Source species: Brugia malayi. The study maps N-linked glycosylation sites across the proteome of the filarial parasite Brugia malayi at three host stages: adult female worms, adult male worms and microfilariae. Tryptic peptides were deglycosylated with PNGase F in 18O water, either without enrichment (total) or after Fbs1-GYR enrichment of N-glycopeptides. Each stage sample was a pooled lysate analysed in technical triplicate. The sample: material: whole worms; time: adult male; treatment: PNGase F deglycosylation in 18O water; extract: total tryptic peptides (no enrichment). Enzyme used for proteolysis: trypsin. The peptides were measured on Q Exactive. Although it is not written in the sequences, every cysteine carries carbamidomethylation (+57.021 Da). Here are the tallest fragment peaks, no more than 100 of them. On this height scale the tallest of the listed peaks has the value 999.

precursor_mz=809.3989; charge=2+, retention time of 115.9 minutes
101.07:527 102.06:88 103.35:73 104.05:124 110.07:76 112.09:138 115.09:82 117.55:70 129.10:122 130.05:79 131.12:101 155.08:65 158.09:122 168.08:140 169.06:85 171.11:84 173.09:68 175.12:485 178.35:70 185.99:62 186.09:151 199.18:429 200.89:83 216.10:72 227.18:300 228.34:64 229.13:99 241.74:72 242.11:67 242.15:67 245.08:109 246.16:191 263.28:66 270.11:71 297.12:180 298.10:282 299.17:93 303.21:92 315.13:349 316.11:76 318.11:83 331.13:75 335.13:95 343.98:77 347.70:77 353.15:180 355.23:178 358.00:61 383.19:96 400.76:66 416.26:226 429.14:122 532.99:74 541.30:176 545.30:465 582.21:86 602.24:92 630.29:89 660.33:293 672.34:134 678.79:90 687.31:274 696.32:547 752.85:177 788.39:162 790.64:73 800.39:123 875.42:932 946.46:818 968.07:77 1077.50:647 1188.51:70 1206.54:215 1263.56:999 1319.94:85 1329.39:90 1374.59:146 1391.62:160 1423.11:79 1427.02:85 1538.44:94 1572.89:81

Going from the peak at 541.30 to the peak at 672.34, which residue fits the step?
The step is 131.04; methionine (M) has residue mass 131.04 and matches it.

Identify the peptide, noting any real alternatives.
LLQGEMASQDEAVAR [very high]

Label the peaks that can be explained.
101.07 -> Q immonium; 102.06 -> E immonium; 104.05 -> M immonium; 112.09 -> R-NH3 immonium; 158.09 -> y1-NH3; 171.11 -> int. AV; 175.12 -> y1; 186.09 -> int. QG; 199.18 -> a2; 216.10 -> int. SQ; 227.18 -> b2; 229.13 -> y2-NH3; 242.15 -> int. LQ; 245.08 -> int. DE; 246.16 -> y2; 297.12 -> int. QGE-H2O; 298.10 -> int. DEA-H2O; 299.17 -> int. LQG; 315.13 -> int. QGE; 316.11 -> int. DEA; 318.11 -> int. GEM; 331.13 -> int. SQD; 355.23 -> b3; 416.26 -> y4; 541.30 -> b5; 545.30 -> y5; 660.33 -> y6; 672.34 -> b6; 687.31 -> y13-H2O++; 696.32 -> y13++; 752.85 -> y14++; 788.39 -> y7; 800.39 -> prec-H2O++; 875.42 -> y8; 946.46 -> y9; 1077.50 -> y10; 1206.54 -> y11; 1263.56 -> y12; 1374.59 -> y13-NH3; 1391.62 -> y13

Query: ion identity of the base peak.
Ion: y12. m/z: 1263.56. Corresponds to the last 12 residues (GEMASQDEAVAR), charge 1+.